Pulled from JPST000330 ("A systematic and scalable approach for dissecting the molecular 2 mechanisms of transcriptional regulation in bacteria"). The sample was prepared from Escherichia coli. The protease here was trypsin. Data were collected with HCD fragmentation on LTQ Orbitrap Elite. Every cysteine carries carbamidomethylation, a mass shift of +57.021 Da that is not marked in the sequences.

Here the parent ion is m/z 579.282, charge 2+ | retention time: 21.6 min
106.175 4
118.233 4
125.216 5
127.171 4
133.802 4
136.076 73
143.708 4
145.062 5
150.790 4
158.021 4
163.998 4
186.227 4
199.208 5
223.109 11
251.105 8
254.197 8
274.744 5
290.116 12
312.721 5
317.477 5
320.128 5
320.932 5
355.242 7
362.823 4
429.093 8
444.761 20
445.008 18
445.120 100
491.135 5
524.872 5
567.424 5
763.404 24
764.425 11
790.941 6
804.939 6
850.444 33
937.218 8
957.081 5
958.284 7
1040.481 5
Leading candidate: GSYSGSTYTVK[Label:13C(6)15N(2)] (firm, 99%)
Elemental formula: C44[13C]6H76N10[15N]2O19; Intensity explained: 35%; Bond coverage: 5 of 10; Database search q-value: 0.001; Organism: Escherichia coli; Order not shown by the fragments: G1-S2, G5-Y8, V10-K11
Assignments: 254.197 is y2+; 355.242 is y3+; 763.404 is y7+; 850.444 is y8+; 145.062 is b2+; 290.116 is b3-H2O+; 136.076 is imm Y